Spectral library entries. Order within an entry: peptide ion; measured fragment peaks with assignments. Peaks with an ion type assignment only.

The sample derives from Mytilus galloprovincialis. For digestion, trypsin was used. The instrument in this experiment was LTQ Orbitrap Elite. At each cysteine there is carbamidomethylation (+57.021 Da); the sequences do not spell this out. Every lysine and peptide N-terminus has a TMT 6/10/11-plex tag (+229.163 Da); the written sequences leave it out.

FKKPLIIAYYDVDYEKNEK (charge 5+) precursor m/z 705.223
120.081  9.88% <Imm-F>
136.077  54.64% <Imm-Y>
230.172  48.54% <whole tag>
376.278  11.44% <y1>
619.365  10.88% <y3>
976.628  10.68% <y4>
1091.760  9.18% <b3>
1105.673  6.37% <y5>
1268.734  31.69% <y6>
1273.903  30.71% <a5>
1301.901  67.82% <b5>
1383.758  26.10% <y7>
1386.992  36.69% <a6>
1414.985  100.00% <b6>
1482.827  17.30% <y8>
1528.069  70.41% <b7>
1597.856  32.76% <y9>
1599.107  62.06% <b8>
1760.922  21.15% <y10>
2040.255  13.16% <b11>
Posterior probability: 99%

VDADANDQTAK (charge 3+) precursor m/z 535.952
101.070  4.02% <Imm-Q>
186.087  4.86% <int. AN>
187.071  3.66% <int. DA>
230.077  5.01% <int. ND>
230.169  49.02% <whole tag>
301.243  6.68% <a1>
329.237  8.35% <b1>
376.274  51.03% <y1>
444.264  27.91% <b2>
447.311  33.69% <y2>
515.301  24.98% <b3>
530.347  6.07% <y3-18>
548.358  22.19% <y3>
630.327  100.00% <b4>
658.405  4.82% <y4-18>
673.368  5.60% <a5>
701.363  24.38% <b5>
815.404  7.67% <b6>
930.429  9.72% <b7>
Posterior probability: 99%

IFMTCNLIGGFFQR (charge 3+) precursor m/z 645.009
104.054  9.59% <Imm-M>
120.081  61.38% <Imm-F>
133.044  22.16% <Imm-C(cam)>
175.120  23.23% <y1>
228.137  10.04% <int. NL>
230.171  26.05% <whole tag>
262.121  13.27% <int. GGF>
275.084  7.07% <int. CN>
286.154  9.91% <y2-17>
315.262  20.85% <a1>
343.256  46.88% <b1>
433.226  11.98% <y3-17>
490.325  57.57% <b2>
593.370  12.41% <a3>
621.366  51.27% <b3>
654.338  8.00% <y5>
704.406  23.51% <b4-18>
711.361  100.00% <y6>
722.413  31.81% <b4>
824.447  35.25% <y7>
854.455  16.72% <a5>
882.443  18.95% <b5>
968.493  11.40% <a6>
996.494  39.16% <b6>
Posterior probability: 99%

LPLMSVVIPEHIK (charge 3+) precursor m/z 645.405
104.053  8.98% <Imm-M>
110.072  40.04% <Imm-H>
183.151  6.09% <int. PL-28>
211.145  8.57% <int. PL>
230.172  52.98% <whole tag>
267.111  5.92% <int. EH>
313.714  9.41% <y3^2>
315.262  13.99% <a1>
343.257  47.73% <b1>
364.164  13.39% <int. PEH>
376.278  61.28% <y1>
429.219  4.82% <int. PLMS>
489.363  52.44% <y2>
553.394  55.66% <b3>
626.422  25.02% <y3>
684.437  33.72% <b4>
743.473  8.47% <a5>
753.459  52.78% <b5-18>
755.465  7.43% <y4>
771.469  100.00% <b5>
842.544  17.27% <a6>
852.519  72.61% <y5>
870.538  50.29% <b6>
969.603  14.28% <b7>
Posterior probability: 99%

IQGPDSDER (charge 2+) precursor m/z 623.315
158.092  9.86% <y1-17>
175.118  45.34% <y1>
213.086  5.44% <int. PD>
230.169  84.86% <whole tag>
270.108  6.15% <int. GPD>
286.150  5.37% <y2-18>
287.134  8.12% <y2-17>
304.160  100.00% <y2>
315.258  23.83% <a1>
343.253  22.57% <b1>
415.144  5.69% <int. PDSD>
443.318  4.57% <a2>
471.312  20.40% <b2>
506.219  24.41% <y4>
528.332  17.93% <b3>
701.269  4.45% <y6-17>
718.296  4.54% <y6>
740.411  20.35% <b5>
758.290  7.40% <y7-17>
775.318  12.92% <y7>
886.350  8.37% <y8-17>
903.379  7.93% <y8>
942.469  23.12% <b7>
Posterior probability: 99%